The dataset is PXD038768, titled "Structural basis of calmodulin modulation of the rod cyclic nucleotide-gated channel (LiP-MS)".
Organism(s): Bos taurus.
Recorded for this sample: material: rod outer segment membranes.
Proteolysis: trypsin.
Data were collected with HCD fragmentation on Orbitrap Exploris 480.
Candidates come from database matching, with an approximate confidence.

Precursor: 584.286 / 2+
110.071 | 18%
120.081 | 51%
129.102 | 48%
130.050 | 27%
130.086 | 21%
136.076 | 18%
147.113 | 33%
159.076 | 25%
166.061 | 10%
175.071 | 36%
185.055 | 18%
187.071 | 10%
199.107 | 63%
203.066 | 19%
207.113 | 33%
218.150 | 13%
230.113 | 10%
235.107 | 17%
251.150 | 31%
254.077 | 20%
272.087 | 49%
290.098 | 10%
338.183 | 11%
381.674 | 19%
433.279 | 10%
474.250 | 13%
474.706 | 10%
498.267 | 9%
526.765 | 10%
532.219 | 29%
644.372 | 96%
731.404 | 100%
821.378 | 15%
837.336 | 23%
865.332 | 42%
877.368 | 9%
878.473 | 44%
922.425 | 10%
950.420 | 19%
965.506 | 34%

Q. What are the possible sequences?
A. DSSFSPNTGKK
Est. probability: 0.99
Other contenders: none

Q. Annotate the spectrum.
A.
731.404 → y7
644.372 → y6
120.081 → imm(F)
272.087 → b3-H2O
129.102 → y1-H2O
878.473 → y8
175.071 → a2
965.506 → y9
207.113 → internal SF-CO
147.113 → y1
159.076 → internal TG
130.086 → y1-NH3
203.066 → b2
185.055 → b2-H2O
235.107 → internal SF
474.250 → y9-H2O(2+)
290.098 → b3
433.279 → y4
498.267 → internal PNTGK

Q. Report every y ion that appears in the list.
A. y1, y4, y6, y7, y8 and y9.

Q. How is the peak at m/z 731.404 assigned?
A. The peak at m/z 731.404 is assigned to y7, which represents the last 7 residues (SPNTGKK), charge 1+.

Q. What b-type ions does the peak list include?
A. b2 and b3.